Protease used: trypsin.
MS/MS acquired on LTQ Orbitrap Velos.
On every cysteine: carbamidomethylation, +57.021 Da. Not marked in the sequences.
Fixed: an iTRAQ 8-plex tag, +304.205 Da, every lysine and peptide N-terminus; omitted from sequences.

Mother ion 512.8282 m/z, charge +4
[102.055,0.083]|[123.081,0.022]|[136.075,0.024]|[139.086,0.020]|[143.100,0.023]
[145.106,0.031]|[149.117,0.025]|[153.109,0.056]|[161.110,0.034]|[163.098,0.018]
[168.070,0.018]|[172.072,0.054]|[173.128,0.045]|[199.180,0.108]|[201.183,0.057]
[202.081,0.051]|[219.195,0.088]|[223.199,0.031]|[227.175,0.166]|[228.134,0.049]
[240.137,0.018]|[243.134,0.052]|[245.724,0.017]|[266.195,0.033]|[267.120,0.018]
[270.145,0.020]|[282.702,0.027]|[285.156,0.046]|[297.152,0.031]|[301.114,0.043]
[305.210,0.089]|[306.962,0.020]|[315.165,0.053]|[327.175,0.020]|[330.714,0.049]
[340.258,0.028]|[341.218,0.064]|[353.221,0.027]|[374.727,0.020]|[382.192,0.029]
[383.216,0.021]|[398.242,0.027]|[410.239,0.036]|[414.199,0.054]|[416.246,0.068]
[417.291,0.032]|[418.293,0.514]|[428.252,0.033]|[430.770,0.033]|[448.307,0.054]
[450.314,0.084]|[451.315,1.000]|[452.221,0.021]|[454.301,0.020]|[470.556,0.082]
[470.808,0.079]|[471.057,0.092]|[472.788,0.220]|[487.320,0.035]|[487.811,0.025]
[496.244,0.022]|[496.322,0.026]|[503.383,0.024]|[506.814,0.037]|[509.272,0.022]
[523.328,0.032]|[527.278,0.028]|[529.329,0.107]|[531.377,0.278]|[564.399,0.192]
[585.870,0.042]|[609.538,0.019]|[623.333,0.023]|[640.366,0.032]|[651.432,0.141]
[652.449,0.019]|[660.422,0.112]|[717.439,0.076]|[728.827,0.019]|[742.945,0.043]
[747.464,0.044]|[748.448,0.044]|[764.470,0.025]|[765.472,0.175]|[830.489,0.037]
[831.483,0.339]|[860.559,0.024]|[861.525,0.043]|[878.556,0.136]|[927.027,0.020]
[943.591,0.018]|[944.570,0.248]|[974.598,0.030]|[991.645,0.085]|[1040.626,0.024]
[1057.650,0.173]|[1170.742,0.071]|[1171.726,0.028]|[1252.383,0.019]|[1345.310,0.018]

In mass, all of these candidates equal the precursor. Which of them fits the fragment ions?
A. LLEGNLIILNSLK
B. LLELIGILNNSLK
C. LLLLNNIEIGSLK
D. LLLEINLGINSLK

Final answer: A, LLEGNLIILNSLK.

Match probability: 99%
Ion assignments:
451.315 y1
564.399 y2
282.702 y2(2+)
651.432 y3
765.472 y4
878.556 y5
991.645 y6
496.322 y6(2+)
418.293 b1
531.377 b2
660.422 b3
717.439 b4
831.483 b5
944.570 b6
1057.650 b7
1170.742 b8
747.464 y4-H2O
748.448 y4-NH3
374.727 y4-NH3(2+)
860.559 y5-H2O
861.525 y5-NH3
430.770 y5-H2O(2+)
487.320 y6-H2O(2+)
487.811 y6-NH3(2+)
1040.626 b7-NH3
503.383 a2
172.072 int GN
199.180 int LI-CO
202.081 int NS
227.175 int LI
228.134 int NL
243.134 int LE
285.156 int GNL
297.152 int LNS-H2O
301.114 int EGN
315.165 int LNS
340.258 int LII
341.218 int NLI
414.199 int LEGN
454.301 int NLII
102.055 immonium E
305.210 tag ion